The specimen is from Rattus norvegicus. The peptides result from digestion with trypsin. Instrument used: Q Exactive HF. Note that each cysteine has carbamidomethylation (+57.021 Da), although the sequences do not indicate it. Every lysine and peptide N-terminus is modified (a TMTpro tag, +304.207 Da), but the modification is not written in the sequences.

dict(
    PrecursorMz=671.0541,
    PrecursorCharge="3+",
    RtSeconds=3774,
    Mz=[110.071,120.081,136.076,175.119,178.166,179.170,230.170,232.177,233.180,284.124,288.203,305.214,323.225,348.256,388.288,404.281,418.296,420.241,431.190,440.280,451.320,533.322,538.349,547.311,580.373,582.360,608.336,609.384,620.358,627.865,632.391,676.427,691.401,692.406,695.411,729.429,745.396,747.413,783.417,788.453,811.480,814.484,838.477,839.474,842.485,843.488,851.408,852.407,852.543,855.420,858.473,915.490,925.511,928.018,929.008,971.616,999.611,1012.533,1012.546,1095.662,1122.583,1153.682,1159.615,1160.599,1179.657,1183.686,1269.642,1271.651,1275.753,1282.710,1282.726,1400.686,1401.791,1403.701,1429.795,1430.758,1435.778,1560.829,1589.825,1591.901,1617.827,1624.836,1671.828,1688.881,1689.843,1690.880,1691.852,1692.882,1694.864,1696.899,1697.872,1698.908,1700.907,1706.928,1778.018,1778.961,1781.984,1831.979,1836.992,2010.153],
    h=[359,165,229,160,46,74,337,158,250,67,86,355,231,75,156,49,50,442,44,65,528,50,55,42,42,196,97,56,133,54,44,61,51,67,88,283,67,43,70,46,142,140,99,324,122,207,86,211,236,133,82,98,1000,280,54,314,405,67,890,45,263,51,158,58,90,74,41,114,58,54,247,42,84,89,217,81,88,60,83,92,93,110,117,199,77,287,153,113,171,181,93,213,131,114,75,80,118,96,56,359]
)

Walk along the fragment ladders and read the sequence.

For precursor m/z 671.0541 and charge 3+: neutral mass 2010.140 Da.

y series, C-terminal residue first, counted from water plus a proton (19.018):
y1 451.320: +432.302 = K(+304.21)
y2 582.360: +131.040 = M
y3 729.429: +147.069 = F
y4 858.473: +129.044 = E
y5 915.490: +57.017 = G
y6 1012.546: +97.056 = P
y7 1159.615: +147.069 = F
y8 1591.901: +432.286 = K(+304.21)
Subtract the last y ion from the whole peptide (MH+): 419.25 = D with the terminal +304.21

b ladder from the N-terminus, baseline proton = 1.007:
b1 420.241: +419.234 = D with the terminal +304.21
b2 852.543: +432.302 = K(+304.21)
b3 999.611: +147.068 = F
b5 1153.682: +154.071 = a gap that fits G + P (order open)
b6 1282.726: +129.044 = E
b7 1429.795: +147.069 = F
b8 1560.829: +131.034 = M
End of the b ladder to MH+ - H2O: 432.31 = K(+304.21)

Matched to DKFPGEFMK, 2010.143 Da calc.

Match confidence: 0.99
Ions assigned: 451.320 [y1], 582.360 [y2], 729.429 [y3], 858.473 [y4], 915.490 [y5], 1012.546 [y6], 1159.615 [y7], 1591.901 [y8], 420.241 [b1], 852.543 [b2], 999.611 [b3], 1153.682 [b5], 1282.726 [b6], 1429.795 [b7], 1560.829 [b8], 971.616 [a3], 284.124 [int PGE], 431.190 [int FPGE], 120.081 [imm(F)], 305.214 [whole tag]